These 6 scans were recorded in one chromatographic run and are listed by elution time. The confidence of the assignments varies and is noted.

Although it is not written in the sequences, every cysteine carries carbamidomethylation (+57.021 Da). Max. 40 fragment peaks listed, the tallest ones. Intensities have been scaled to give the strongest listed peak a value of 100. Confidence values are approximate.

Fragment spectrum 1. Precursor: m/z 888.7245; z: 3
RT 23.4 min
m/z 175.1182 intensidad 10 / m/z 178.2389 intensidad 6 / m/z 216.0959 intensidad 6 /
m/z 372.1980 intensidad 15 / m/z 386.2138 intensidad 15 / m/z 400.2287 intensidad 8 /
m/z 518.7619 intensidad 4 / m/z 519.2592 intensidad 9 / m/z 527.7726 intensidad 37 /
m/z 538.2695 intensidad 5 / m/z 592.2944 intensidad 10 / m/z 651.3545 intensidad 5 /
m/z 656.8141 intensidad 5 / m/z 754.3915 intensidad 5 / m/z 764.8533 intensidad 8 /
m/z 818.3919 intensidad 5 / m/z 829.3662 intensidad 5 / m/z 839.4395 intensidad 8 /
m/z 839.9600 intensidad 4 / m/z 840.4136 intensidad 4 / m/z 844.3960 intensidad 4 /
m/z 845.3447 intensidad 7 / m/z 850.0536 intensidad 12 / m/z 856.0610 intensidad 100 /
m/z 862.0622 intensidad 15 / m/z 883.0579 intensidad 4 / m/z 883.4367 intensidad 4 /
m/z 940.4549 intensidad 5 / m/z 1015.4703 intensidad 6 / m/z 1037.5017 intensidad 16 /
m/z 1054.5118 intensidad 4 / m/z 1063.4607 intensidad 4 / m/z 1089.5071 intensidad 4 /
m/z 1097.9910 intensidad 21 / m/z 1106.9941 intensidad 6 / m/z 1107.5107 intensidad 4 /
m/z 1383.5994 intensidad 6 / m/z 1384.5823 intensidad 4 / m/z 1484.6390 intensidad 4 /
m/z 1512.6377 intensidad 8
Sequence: SQRPS(+79.97)LEEESEEEPGEGGTRPGAR
Probability correct: 0.98
Labelled peaks: precursor-H3PO4+++ 856.06, y11++ 527.77, y21-H3PO4++ 1097.99, y11-NH3+ 1037.50, b3+ 372.20, y8++ 386.21, y12++ 592.29, y1+ 175.12, y11-NH3++ 519.26, y15++ 764.85, y4+ 400.23, b13-H3PO4+ 1512.64, b2+ 216.10, b12-H3PO4+ 1383.60, b6-H3PO4+ 651.35, y13++ 656.81, y8-NH3+ 754.39, b5-H3PO4+ 538.27, y10-NH3+ 940.45, y16++ 829.37, y11-H2O++ 518.76, y9-NH3+ 883.44

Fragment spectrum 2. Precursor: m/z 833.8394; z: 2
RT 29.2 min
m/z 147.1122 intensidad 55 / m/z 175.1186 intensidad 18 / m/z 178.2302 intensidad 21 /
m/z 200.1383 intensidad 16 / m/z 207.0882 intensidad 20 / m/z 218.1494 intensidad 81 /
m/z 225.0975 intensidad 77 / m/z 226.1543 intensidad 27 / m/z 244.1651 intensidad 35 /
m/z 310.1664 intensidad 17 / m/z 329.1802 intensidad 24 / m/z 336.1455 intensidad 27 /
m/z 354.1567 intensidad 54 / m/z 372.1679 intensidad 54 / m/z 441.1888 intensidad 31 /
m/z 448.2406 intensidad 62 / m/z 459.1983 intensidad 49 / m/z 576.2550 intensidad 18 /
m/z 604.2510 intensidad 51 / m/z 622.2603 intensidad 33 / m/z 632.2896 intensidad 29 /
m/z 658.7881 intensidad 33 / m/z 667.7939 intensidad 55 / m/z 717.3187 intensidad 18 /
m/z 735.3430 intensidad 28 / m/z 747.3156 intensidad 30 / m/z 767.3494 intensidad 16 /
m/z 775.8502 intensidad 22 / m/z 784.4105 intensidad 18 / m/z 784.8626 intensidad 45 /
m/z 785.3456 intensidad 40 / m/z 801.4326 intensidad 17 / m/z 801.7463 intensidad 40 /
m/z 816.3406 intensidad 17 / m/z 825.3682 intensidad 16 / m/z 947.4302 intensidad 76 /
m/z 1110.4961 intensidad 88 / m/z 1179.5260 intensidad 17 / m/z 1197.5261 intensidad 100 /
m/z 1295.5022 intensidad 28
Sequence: FSHSYLSDS(+79.97)DTEAK
Probability correct: 0.75
Lower-ranked matches: FSHSYLS(+79.97)DSDTEAK (0.25)
The doubt is over which residue is modified.
Labelled peaks (best match): y11-H3PO4+ 1197.53, y10-H3PO4+ 1110.50, y2+ 218.15, internal SH 225.10, y9-H3PO4+ 947.43, y4+ 448.24, y1+ 147.11, y12-H3PO4++ 667.79, b3-H2O+ 354.16, b3+ 372.17, b5-H2O+ 604.25, b4+ 459.20, b5+ 622.26, b4-H2O+ 441.19, y7-H3PO4+ 747.32, y6-H3PO4+ 632.29, y11+ 1295.50, b6+ 735.34, y3-H2O+ 329.18, internal SH-H2O 207.09, y2-H2O+ 200.14

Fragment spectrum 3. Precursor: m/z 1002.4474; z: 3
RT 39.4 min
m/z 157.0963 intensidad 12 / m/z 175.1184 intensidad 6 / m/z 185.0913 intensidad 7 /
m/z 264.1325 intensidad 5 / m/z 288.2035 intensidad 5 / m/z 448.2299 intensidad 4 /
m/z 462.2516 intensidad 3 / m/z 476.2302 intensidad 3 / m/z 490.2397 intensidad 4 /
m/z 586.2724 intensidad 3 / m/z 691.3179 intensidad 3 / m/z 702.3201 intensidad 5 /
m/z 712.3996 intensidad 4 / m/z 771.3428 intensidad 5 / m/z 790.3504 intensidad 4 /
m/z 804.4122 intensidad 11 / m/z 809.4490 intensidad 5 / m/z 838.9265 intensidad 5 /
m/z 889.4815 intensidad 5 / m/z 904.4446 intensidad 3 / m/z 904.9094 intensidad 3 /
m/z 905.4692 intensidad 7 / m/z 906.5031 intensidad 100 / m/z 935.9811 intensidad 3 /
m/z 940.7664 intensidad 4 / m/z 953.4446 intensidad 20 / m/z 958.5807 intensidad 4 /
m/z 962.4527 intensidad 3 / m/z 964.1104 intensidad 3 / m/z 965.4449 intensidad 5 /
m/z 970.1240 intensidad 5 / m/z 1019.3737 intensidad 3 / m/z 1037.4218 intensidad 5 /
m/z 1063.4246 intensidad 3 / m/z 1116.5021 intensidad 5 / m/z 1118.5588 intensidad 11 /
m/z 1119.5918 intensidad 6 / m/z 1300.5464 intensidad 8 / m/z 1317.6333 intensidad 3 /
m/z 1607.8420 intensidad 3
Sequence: SPPGHGAADSCPPS(+79.97)PPSAHPDPPPPTELR
Probability correct: 0.90
Labelled peaks: y8+ 906.50, a2+ 157.10, y15++ 804.41, b14-H3PO4+ 1300.55, b2+ 185.09, y1+ 175.12, b11+ 1037.42, y16-H3PO4++ 838.93, y7+ 809.45, y2+ 288.20, b3-H2O+ 264.13, y8-NH3+ 889.48, y6+ 712.40, b9+ 790.35, a5+ 448.23, internal PPSAH 490.24, y15+ 1607.84, y18-H3PO4++ 935.98, b7-H2O+ 586.27, b5+ 476.23

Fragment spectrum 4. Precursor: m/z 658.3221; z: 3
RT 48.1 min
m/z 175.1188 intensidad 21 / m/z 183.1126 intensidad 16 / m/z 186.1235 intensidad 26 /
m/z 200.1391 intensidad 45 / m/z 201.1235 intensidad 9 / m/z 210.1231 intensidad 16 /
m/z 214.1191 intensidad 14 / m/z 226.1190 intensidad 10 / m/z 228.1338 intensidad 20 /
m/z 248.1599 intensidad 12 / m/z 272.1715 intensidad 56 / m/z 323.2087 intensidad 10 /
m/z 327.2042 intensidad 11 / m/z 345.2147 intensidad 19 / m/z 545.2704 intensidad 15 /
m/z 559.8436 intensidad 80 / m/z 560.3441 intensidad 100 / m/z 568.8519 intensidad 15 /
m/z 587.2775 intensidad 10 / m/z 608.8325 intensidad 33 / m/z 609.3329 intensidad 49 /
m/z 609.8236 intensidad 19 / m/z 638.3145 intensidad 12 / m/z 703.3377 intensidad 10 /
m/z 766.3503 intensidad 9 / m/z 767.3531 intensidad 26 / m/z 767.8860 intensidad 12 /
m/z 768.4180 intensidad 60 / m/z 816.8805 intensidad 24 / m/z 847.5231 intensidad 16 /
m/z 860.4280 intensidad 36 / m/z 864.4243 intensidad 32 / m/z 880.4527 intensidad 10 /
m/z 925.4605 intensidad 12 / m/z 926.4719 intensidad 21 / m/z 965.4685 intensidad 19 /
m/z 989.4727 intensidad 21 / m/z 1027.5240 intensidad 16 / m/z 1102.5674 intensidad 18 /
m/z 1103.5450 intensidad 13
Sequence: QVLPSGASHFT(+79.97)PPQTPTK
Probability correct: 0.80
Lower-ranked matches: QVLPSGAS(+79.97)HFTPPQTPTK (0.05)
The doubt is over which residue is modified.
Labelled peaks (best match): y7+ 768.42, a2+ 200.14, b9-NH3+ 860.43, y16-H2O++ 864.42, y15++ 816.88, b2+ 228.13, y3+ 345.21, b2-H2O+ 210.12, y15-H3PO4++ 767.89, y2+ 248.16, y3-H2O+ 327.20, b3-H2O+ 323.21

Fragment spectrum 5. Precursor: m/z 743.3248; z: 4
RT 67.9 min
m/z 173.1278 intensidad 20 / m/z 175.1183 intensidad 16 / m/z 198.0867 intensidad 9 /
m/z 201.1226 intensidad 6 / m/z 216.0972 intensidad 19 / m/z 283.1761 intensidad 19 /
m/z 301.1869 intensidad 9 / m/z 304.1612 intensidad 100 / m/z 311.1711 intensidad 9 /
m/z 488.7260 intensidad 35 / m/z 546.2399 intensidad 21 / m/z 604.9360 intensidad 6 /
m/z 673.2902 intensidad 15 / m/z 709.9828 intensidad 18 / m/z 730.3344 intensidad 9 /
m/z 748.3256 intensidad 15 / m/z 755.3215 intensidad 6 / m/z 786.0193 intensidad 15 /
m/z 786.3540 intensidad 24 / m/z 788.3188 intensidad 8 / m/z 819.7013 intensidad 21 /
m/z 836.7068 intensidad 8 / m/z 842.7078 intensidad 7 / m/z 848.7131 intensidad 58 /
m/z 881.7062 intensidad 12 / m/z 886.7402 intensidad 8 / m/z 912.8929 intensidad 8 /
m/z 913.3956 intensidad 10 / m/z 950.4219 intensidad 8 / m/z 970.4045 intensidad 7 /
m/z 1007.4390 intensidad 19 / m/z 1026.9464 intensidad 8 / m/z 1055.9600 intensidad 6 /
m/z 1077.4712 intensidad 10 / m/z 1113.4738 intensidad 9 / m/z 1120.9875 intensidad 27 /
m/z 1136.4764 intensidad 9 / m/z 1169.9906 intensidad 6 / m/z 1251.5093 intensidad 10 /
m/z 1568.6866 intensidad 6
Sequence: AGSISTLDS(+79.97)LDFARYSDDGNRETDER
Probability correct: 0.20
Lower-ranked matches: AGSISTLDSLDFARYS(+79.97)DDGNRETDER (0.15); AGSISTLDSLDFARY(+79.97)SDDGNRETDER (0.10); AGSIS(+79.97)TLDSLDFARYSDDGNRETDER (0.05)
The doubt is over which residue is modified.
Labelled peaks (best match): y2+ 304.16, y8++ 488.73, y9++ 546.24, b10-H2O+ 1007.44, b3+ 216.10, y1+ 175.12, b3-H2O+ 198.09, b4-H2O+ 311.17, y18++ 1113.47

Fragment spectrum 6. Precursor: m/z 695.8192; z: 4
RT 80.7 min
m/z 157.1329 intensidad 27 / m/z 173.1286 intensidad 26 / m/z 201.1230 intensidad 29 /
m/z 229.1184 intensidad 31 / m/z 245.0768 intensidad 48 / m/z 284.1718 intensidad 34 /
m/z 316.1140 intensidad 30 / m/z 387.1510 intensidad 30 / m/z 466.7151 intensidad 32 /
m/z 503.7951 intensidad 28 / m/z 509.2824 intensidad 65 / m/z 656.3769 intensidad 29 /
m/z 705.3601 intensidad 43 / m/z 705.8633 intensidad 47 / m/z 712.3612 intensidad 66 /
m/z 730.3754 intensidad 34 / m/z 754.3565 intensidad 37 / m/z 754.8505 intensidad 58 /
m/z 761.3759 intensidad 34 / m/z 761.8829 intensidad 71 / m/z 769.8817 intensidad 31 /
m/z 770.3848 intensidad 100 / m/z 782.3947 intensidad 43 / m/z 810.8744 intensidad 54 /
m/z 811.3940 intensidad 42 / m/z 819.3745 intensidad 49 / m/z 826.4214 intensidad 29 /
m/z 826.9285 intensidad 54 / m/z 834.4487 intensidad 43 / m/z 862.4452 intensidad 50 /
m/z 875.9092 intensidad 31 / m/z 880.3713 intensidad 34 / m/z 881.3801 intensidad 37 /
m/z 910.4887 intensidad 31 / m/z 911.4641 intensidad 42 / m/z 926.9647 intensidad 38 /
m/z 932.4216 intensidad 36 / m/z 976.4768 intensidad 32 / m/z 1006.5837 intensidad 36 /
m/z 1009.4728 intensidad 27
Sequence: (+42.01)-MEDIDQSSLVSSSADS(+79.97)PPRPPPAFK
Probability correct: 0.25
Lower-ranked matches: (+42.01)-MEDIDQSSLVSSS(+79.97)ADSPPRPPPAFK (0.15); (+42.01)-MEDIDQSSLVSS(+79.97)SADSPPRPPPAFK (0.10); (+42.01)-MEDIDQSSLVS(+79.97)SSADSPPRPPPAFK (0.05)
The doubt is over which residue is modified.
Labelled peaks (best match): y15-H3PO4++ 761.88, y15++ 810.87, y18-H3PO4++ 911.46, y9+ 1006.58, y6+ 656.38, y9++ 503.80

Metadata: Organism(s): Mus musculus. Mice were injected in the cortex or striatum with mouse alpha-synuclein preformed fibrils (PFFs) or monomeric alpha-synuclein as control to model early synucleinopathy. Phosphoproteomics of sensorimotor cortex homogenates 3 months post-injection compares PFF- versus monomer-injected animals for each injection site. Sample details: strain: C57; material: sensorimotor cortex homogenate; treatment: alpha-synuclein preformed fibrils; time: 3 months post-injection; extract: phosphopeptide enrichment (PolyMAC). The peptides come from proteins digested with trypsin. Fragmentation was carried out by HCD, with Orbitrap Fusion Lumos as the instrument.